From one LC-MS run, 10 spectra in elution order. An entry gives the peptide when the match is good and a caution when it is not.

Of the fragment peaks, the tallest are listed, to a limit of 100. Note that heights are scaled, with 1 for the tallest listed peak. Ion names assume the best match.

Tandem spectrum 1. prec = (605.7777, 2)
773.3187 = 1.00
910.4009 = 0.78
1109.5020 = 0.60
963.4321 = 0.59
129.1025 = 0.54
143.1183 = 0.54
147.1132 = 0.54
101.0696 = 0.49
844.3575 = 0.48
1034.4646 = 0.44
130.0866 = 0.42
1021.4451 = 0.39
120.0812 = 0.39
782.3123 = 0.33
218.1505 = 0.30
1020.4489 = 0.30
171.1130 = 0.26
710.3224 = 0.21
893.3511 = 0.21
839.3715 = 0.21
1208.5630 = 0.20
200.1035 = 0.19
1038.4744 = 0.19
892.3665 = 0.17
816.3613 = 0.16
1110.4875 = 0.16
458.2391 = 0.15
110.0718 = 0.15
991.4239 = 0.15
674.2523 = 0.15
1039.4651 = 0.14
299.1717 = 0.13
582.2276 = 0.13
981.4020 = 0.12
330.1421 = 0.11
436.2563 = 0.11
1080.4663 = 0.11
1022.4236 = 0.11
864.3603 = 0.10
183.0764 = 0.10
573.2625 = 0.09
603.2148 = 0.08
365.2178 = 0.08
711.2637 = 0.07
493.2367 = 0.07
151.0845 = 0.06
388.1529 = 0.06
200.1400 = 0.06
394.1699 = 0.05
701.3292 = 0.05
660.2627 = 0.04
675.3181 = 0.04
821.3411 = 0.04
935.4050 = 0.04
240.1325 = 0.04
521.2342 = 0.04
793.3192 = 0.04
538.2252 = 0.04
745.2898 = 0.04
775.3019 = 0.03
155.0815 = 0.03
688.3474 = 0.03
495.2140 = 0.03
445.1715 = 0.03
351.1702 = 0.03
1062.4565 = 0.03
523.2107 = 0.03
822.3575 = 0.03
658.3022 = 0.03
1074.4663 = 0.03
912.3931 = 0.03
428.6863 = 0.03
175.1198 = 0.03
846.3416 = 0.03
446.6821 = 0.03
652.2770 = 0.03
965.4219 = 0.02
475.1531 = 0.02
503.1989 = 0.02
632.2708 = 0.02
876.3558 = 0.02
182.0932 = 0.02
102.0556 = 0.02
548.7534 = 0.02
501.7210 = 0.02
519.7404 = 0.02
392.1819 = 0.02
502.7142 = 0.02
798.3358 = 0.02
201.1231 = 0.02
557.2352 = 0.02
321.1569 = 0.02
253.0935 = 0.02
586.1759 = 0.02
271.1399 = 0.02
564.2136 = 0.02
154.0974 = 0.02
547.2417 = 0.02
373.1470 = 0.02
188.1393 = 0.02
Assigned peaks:
101.0696,Q immonium
110.0718,H immonium
120.0812,F immonium
129.1025,y1-H2O
130.0866,y1-NH3
143.1183,a2
147.1132,y1
171.1130,b2
200.1400,y2-H2O
201.1231,y2-NH3
218.1505,y2
271.1399,internal AQA
299.1717,b3
365.2178,y3
388.1529,b7++
436.2563,y4
495.2140,a5
523.2107,b5
547.2417,y10-H2O++
632.2708,a6
660.2627,b6
688.3474,y6
775.3019,b7
846.3416,b8
912.3931,y8
1022.4236,y9-H2O
Candidate: VAQAEHDAFAK with an aluminium ion in place of three protons (+23.958 Da) (unlocalised)
Estimated confidence: 0.90

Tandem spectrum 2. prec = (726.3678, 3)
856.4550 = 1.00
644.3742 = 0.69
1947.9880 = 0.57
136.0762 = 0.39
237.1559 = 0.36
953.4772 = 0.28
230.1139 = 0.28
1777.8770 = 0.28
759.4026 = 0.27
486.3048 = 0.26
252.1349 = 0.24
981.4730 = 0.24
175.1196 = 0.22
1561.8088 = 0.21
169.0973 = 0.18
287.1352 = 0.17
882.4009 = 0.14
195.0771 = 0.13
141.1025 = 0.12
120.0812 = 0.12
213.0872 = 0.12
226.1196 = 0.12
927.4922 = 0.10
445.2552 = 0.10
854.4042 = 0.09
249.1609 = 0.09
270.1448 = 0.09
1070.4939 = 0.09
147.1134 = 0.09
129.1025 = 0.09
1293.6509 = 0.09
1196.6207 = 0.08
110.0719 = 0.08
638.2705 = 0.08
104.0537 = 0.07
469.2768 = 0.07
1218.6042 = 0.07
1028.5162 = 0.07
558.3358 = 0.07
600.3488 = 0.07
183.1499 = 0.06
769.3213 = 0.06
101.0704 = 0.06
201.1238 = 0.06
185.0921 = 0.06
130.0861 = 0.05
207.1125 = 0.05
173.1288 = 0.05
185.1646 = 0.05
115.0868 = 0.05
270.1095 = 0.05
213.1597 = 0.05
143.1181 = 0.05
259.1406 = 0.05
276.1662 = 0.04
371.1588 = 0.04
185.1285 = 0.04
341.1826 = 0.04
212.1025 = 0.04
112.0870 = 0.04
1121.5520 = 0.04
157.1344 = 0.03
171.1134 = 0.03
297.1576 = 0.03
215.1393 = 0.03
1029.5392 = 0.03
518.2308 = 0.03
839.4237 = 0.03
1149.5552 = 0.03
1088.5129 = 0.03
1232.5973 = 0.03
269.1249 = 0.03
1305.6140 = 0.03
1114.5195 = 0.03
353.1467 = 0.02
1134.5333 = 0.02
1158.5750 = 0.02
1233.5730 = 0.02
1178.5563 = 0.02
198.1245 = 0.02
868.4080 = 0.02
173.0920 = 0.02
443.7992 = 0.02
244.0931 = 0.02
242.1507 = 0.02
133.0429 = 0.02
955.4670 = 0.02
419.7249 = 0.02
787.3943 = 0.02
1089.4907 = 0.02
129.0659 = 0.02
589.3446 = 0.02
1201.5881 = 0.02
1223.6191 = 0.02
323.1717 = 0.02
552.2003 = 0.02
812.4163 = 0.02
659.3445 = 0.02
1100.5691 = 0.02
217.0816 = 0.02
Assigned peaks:
101.0704,Q immonium
104.0537,M immonium
112.0870,R-NH3 immonium
141.1025,internal PA-CO
143.1181,internal GL-CO
169.0973,internal PA
171.1134,internal GL
173.0920,internal AT
175.1196,y1
185.1646,internal IV-CO
212.1025,b2-H2O
213.0872,b2-NH3
213.1597,internal IV
215.1393,internal LT
230.1139,b2
252.1349,internal PAT-H2O
259.1406,a3
269.1249,b3-H2O
270.1095,b3-NH3
270.1448,internal PAT
276.1662,y2
287.1352,b3
341.1826,internal PATA
371.1588,internal PDGT
419.7249,y8-H2O++
469.2768,y4-NH3
486.3048,y4
638.2705,b6
644.3742,y6
759.4026,y7
769.3213,b7
839.4237,y8-NH3
854.4042,a8
856.4550,y8
882.4009,b8
927.4922,y9
953.4772,a9
981.4730,b9
1149.5552,b11
1196.6207,y12
1232.5973,b12-H2O
1233.5730,b12-NH3
1777.8770,y17
1947.9880,y19
Candidate: TQGLTDMIVPATAPDGTPITR, carrying a sodium ion in place of a proton (+21.982 Da) at an undetermined site
Estimated confidence: 0.90

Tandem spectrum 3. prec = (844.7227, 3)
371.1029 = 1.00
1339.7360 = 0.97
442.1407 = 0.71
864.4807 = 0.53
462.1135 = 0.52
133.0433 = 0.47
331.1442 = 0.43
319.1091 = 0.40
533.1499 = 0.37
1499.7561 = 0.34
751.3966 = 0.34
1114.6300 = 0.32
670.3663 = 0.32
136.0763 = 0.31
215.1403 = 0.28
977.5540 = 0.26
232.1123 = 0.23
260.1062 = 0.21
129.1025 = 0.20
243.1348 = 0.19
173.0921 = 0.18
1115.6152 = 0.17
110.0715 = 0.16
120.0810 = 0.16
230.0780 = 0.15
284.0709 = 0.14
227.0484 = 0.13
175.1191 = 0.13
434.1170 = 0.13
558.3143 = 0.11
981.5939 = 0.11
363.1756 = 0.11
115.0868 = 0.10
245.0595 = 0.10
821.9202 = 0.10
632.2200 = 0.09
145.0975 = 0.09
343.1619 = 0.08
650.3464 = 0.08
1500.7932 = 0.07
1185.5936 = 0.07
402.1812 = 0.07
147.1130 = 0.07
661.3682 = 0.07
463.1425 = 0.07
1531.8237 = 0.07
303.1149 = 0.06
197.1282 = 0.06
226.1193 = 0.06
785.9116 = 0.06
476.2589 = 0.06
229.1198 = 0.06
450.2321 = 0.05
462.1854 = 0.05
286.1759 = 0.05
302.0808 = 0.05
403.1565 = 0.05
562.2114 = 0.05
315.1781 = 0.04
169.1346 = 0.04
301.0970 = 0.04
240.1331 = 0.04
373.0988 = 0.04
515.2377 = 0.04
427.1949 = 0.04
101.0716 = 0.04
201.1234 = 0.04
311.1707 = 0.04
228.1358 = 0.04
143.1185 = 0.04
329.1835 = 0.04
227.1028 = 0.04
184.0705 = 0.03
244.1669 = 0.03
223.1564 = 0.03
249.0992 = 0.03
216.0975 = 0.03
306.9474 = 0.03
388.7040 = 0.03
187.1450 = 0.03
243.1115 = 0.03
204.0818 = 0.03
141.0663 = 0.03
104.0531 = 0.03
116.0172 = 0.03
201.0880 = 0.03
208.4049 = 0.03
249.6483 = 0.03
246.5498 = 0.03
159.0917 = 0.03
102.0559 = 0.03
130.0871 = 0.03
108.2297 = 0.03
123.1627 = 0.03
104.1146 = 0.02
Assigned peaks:
101.0716,Q immonium
110.0715,H immonium
116.0172,a1
133.0433,C(cam) immonium
175.1191,y1
227.0484,b2-H2O
245.0595,b2
284.0709,b3-H2O
301.0970,internal TGC[Carbamidomethyl]-H2O
302.0808,b3
303.1149,internal AAC[Carbamidomethyl]
319.1091,internal TGC[Carbamidomethyl]
331.1442,internal C[Carbamidomethyl]AV
363.1756,internal PQH
402.1812,internal C[Carbamidomethyl]VAA
434.1170,a4
450.2321,y4
462.1135,b4
476.2589,internal PQHI
533.1499,b5
632.2200,b6
650.3464,y6
661.3682,y12-H2O++
670.3663,y12++
751.3966,y7
785.9116,y14++
864.4807,y8
977.5540,y9
1114.6300,y10
1339.7360,y12
1499.7561,y13
Candidate: C[Pyro-carbamidomethyl]TGC[Carbamidomethyl]AVC[Carbamidomethyl]VAAC[Carbamidomethyl]PQHILTTVSTSR
Estimated confidence: 0.75

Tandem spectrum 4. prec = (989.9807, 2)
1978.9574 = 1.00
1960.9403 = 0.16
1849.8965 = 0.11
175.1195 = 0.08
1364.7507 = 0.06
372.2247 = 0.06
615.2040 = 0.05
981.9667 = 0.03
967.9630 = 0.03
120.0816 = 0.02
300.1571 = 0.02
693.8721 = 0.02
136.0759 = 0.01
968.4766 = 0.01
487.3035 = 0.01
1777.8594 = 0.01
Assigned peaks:
120.0816,F immonium
136.0759,Y immonium
175.1195,y1
487.3035,y5
615.2040,b6
1364.7507,y13
1849.8965,y18
1978.9574,precursor
Candidate: EFGGSDTYATSQILAAAVR + a sodium ion in place of a proton (+21.982 Da) (site open)
Estimated confidence: 0.40

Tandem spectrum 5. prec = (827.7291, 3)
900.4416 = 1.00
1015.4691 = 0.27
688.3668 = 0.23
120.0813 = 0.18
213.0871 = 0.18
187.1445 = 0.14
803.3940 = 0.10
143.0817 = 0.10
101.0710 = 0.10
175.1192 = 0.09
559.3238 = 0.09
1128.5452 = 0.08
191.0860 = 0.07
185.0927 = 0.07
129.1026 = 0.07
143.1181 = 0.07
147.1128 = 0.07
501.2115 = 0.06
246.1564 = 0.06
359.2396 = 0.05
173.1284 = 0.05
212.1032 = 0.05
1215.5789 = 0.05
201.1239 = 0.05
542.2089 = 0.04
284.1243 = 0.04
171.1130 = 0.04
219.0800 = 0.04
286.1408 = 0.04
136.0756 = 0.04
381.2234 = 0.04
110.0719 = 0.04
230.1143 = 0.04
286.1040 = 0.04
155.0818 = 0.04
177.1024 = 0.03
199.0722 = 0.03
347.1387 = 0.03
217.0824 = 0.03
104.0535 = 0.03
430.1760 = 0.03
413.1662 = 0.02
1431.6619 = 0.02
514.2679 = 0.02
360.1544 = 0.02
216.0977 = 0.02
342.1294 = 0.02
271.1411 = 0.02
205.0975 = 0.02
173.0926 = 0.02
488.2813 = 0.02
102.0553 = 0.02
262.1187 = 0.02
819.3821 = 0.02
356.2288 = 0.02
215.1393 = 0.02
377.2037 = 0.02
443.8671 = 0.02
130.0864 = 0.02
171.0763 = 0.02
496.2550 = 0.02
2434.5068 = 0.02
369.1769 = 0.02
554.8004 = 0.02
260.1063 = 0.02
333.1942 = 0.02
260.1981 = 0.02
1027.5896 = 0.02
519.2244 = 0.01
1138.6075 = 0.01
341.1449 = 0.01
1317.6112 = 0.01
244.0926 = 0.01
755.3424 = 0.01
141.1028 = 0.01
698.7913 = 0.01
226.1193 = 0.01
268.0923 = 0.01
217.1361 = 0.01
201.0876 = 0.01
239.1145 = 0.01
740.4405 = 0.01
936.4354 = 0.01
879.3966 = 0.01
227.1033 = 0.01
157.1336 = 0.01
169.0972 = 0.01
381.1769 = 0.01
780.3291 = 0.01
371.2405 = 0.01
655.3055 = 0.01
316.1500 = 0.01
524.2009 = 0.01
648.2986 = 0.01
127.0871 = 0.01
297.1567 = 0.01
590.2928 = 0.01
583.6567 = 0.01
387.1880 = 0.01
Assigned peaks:
101.0710,Q immonium
102.0553,E immonium
104.0535,M immonium
120.0813,F immonium
143.1181,internal GI-CO
155.0818,internal TA-H2O
171.1130,internal GI
173.0926,internal TA
173.1284,internal SI-CO
175.1192,y1
177.1024,internal FG-CO
185.0927,internal DP-CO
191.0860,a2
199.0722,internal DT-H2O
201.0876,internal EA
201.1239,internal SI
205.0975,internal FG
212.1032,internal QT-H2O
213.0871,internal DP
217.0824,internal DT
219.0800,b2
230.1143,internal QT
246.1564,y2
260.1063,internal MQ
262.1187,internal FGG
271.1411,internal GGVG
286.1408,internal GID
316.1500,internal SID
342.1294,internal PDE
347.1387,b3
359.2396,y3
387.1880,internal GIDT
413.1662,internal PDEA
430.1760,b4-H2O
488.2813,y4
501.2115,b5-H2O
519.2244,b5
542.2089,internal PDEAE
559.3238,y5
688.3668,y6
780.3291,b8
803.3940,y7
879.3966,b9
900.4416,y8
936.4354,b10
1015.4691,y9
1128.5452,y10
1215.5789,y11
1431.6619,y13
Candidate: SMQTAFGGVGIDTSIDPDEAEIAR selected as M+1
Estimated confidence: 0.99

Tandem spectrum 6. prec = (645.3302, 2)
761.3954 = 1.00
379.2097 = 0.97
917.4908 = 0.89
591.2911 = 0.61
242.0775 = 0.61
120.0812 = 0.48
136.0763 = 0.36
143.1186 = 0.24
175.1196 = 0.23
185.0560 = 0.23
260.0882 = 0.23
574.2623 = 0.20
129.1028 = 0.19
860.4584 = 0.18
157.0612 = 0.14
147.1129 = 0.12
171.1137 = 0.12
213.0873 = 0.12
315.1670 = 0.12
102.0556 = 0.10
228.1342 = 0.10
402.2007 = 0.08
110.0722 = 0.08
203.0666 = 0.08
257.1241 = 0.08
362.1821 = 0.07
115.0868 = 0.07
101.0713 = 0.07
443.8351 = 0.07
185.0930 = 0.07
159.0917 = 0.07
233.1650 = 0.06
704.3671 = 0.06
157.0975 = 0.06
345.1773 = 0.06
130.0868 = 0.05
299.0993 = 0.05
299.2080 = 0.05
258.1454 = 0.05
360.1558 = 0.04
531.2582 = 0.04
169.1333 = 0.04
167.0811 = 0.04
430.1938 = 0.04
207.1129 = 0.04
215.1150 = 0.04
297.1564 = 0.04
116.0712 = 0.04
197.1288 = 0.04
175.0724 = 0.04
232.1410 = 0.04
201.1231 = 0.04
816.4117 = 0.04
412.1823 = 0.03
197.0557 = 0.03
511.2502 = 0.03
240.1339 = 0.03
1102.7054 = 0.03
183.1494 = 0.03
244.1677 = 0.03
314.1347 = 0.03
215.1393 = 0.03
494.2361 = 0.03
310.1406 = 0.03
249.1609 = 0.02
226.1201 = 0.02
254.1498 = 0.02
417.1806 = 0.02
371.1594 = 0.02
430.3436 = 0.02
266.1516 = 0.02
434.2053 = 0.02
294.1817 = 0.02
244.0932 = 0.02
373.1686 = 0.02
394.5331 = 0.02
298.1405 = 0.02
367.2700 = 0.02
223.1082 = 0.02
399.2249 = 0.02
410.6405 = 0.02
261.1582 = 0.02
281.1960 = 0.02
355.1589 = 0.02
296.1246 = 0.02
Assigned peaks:
120.0812,F immonium
129.1028,internal GV-CO
143.1186,internal GL-CO
157.0975,internal GV
171.1137,internal GL
175.0724,a2
175.1196,y1
185.0560,b2-H2O
185.0930,internal PD-CO
203.0666,b2
213.0873,internal PD
215.1150,y2-NH3
228.1342,internal GLG
232.1410,y2
240.1339,internal SGL-H2O
242.0775,b3-H2O
258.1454,internal SGL
260.0882,b3
315.1670,internal SGLG
345.1773,a4
355.1589,b4-H2O
360.1558,internal PDF
362.1821,y3-NH3
373.1686,b4
379.2097,y3
402.2007,a5
412.1823,b5-H2O
417.1806,internal PDFG
430.1938,b5
494.2361,y4
511.2502,b6-H2O
574.2623,y5-NH3
591.2911,y5
704.3671,y6
761.3954,y7
860.4584,y8
917.4908,y9
Candidate: N[Deamidated]SGLGVGIPDFGR
Estimated confidence: 0.99

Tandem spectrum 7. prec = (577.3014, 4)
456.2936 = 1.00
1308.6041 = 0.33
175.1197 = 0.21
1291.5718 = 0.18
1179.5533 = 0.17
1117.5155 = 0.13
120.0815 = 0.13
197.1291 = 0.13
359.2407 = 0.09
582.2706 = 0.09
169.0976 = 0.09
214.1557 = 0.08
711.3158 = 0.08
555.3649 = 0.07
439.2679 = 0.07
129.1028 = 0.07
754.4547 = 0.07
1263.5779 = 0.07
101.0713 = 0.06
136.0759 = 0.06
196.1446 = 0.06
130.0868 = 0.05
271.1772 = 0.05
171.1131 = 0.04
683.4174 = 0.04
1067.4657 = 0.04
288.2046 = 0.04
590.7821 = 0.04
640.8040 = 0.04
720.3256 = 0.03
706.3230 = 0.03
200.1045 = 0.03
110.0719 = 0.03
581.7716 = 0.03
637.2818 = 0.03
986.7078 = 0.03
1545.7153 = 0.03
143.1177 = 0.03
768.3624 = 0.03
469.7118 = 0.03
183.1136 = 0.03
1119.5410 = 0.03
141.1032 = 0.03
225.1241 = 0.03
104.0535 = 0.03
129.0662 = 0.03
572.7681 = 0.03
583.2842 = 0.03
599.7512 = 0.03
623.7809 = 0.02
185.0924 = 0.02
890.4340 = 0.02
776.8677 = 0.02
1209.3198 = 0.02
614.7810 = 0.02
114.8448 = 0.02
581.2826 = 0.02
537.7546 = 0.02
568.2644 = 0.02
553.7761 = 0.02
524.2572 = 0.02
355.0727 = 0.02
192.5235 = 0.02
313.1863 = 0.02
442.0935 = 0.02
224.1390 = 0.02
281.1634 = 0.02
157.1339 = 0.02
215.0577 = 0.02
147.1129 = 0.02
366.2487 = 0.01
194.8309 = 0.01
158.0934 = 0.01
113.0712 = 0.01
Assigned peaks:
101.0713,a1
104.0535,M immonium
141.1032,internal PA-CO
143.1177,internal LG-CO
158.0934,y1-NH3
169.0976,internal PA
171.1131,internal LG
175.1197,y1
197.1291,internal VP
200.1045,internal AQ
214.1557,a2
224.1390,b2-H2O
225.1241,b2-NH3
271.1772,a3
281.1634,b3-H2O
288.2046,y2
313.1863,internal IAQ
359.2407,y3
439.2679,y4-NH3
456.2936,y4
555.3649,y5
583.2842,y10++
640.8040,y11++
683.4174,y6
754.4547,y7
1263.5779,y11-NH3
1291.5718,b12-NH3
1308.6041,b12
Candidate: QLGLTTPTTLDEMIAQVPAIR plus a calcium ion in place of two protons (+37.947 Da), site not determined
Estimated confidence: 0.90

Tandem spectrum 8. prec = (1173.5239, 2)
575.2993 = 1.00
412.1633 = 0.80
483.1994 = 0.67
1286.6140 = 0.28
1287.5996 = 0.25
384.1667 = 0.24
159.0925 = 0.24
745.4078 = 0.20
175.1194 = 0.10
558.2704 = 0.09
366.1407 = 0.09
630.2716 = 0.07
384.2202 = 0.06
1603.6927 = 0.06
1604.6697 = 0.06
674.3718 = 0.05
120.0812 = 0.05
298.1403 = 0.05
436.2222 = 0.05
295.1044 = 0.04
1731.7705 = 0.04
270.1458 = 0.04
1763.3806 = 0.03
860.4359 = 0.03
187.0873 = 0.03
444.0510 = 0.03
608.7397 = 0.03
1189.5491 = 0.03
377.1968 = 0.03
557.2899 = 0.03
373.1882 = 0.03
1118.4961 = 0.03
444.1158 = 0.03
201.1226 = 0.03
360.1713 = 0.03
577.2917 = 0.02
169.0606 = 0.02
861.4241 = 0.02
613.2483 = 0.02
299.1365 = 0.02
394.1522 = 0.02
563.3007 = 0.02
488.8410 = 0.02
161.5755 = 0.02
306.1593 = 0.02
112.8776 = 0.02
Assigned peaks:
120.0812,F immonium
159.0925,W immonium
169.0606,b2
175.1194,y1
201.1226,internal IS
270.1458,internal PTA
298.1403,internal PAE
306.1593,y2
360.1713,y3-NH3
377.1968,y3
384.1667,a4
394.1522,b4-H2O
412.1633,b4
483.1994,b5
557.2899,y5-H2O
558.2704,y5-NH3
575.2993,y5
613.2483,b6-NH3
630.2716,b6
674.3718,y6
745.4078,y7
860.4359,y8
1118.4961,y10
1189.5491,y11
1286.6140,y12
1603.6927,y15
Candidate: AN[Ammonia-loss]GWAFISDDPAEEDAVPTAMR
Estimated confidence: 0.70

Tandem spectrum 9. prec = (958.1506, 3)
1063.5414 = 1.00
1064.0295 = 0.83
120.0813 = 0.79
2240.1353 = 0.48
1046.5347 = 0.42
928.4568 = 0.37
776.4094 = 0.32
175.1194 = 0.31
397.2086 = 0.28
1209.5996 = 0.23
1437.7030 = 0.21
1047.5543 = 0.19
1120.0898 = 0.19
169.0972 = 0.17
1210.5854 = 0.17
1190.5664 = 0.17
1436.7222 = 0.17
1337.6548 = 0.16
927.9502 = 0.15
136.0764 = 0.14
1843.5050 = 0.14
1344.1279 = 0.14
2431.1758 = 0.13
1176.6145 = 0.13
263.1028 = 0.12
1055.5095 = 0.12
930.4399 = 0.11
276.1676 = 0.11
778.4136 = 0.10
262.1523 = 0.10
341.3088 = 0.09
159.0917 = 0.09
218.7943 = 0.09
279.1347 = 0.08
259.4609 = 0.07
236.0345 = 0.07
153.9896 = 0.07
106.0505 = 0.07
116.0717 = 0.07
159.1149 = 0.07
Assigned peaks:
120.0813,F immonium
136.0764,Y immonium
159.0917,W immonium
169.0972,internal PA
175.1194,y1
262.1523,y2
263.1028,b2
776.4094,y6
927.9502,y16++
1046.5347,y9
1063.5414,y19++
1120.0898,y20++
1176.6145,y21++
1209.5996,y10
1337.6548,y11
1436.7222,b14
Candidate: FDNGSLLGTIPALDVQYGNVWTNISR + a sodium ion in place of a proton (+21.982 Da) (site open)
Estimated confidence: 0.40

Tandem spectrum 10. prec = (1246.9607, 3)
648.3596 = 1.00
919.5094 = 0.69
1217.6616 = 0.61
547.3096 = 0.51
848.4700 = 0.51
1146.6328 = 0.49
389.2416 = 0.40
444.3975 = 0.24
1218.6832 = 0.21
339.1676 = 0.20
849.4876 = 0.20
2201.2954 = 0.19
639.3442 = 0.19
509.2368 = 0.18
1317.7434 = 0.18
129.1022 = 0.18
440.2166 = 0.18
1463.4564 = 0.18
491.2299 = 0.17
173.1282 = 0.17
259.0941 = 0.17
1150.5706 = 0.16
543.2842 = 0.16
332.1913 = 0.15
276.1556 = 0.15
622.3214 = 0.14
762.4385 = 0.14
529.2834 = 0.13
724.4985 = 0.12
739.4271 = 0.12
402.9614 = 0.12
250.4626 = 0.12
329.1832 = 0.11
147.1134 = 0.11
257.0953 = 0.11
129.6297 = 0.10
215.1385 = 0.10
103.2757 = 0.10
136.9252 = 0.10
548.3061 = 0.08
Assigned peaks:
129.1022,y1-H2O
147.1134,y1
215.1385,internal IT
259.0941,internal EQ[Deamidated]
276.1556,y2
329.1832,internal LNT
339.1676,b3-NH3
389.2416,y3
440.2166,b4-NH3
547.3096,y5
639.3442,b6-H2O
648.3596,y6
848.4700,y8
919.5094,y9
1146.6328,y11
1217.6616,y12
Candidate: QLNTSIQTQATSVAQSSSSIEQ[Deamidated]MVANIASITGTLEK selected as M+1
Estimated confidence: 0.30
Runners-up: QLNTSIQTQATSVAQSSSSIEQMVANIASITGTLEK selected as M+2 0.25; QLNTSIQTQATSVAQ[Deamidated]SSSSIEQMVANIASITGTLEK selected as M+1 0.25; QLNTSIQTQ[Deamidated]ATSVAQSSSSIEQMVANIASITGTLEK selected as M+1 0.05
The extra dalton could be deamidation or an isotope peak.

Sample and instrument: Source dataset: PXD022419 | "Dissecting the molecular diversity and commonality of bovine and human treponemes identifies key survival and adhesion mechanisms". Sample conditions: material: cell pellet. Protein digestion was performed with trypsin. Instrument of acquisition: Q Exactive.